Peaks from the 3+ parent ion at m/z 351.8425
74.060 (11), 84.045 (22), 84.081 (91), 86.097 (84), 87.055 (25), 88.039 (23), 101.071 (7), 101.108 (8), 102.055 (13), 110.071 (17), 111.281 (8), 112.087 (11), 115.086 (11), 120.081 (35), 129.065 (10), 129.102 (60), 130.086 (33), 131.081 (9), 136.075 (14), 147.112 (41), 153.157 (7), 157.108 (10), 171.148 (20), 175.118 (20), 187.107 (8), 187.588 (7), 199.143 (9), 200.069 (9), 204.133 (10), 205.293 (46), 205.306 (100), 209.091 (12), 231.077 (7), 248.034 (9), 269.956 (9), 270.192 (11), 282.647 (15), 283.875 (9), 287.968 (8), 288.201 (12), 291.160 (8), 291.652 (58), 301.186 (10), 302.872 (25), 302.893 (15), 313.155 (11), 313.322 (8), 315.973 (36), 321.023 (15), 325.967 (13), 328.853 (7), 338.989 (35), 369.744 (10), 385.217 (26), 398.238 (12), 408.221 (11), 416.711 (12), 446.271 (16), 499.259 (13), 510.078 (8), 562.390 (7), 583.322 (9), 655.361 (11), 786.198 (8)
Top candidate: RLDNM[+15.9949]NFK (95%)
PTMs: oxidation on M5
Formula: C44H72N14O14S
Share of listed intensity explained: 38%
Bonds covered: 5 of 7
Protein's organism: Mus musculus
Assigned peaks:
74.060 11 y1²⁺
84.045 22 none
84.081 91 Imm-K-NH3
86.097 84 Imm-L/I
87.055 25 Imm-N
88.039 23 Imm-D
101.071 7 none
101.108 8 Imm-K
102.055 13 none
110.071 17 none
111.281 8 none
112.087 11 Imm-R-NH3
115.086 11 none
120.081 35 Imm-F
129.065 10 none
129.102 60 y1-H2O
130.086 33 y1-NH3
131.081 9 none
136.075 14 none
147.112 41 y1
153.157 7 none
157.108 10 none
171.148 20 none
175.118 20 none
187.107 8 none
187.588 7 none
199.143 9 none
200.069 9 none
204.133 10 none
205.293 46 none
205.306 100 none
209.091 12 none
231.077 7 none
248.034 9 none
269.956 9 none
270.192 11 b2
282.647 15 none
283.875 9 none
287.968 8 none
288.201 12 none
291.160 8 none
291.652 58 none
301.186 10 none
302.872 25 none
302.893 15 none
313.155 11 none
313.322 8 none
315.973 36 none
321.023 15 none
325.967 13 none
328.853 7 none
338.989 35 none
369.744 10 none
385.217 26 b3
398.238 12 none
408.221 11 y3
416.711 12 none
446.271 16 none
499.259 13 b4
510.078 8 none
562.390 7 none
583.322 9 none
655.361 11 none
786.198 8 none

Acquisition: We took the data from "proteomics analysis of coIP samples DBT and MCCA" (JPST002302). The sample material stems from Mus musculus. Digestion enzyme: trypsin. Recorded with HCD fragmentation (instrument: Q Exactive).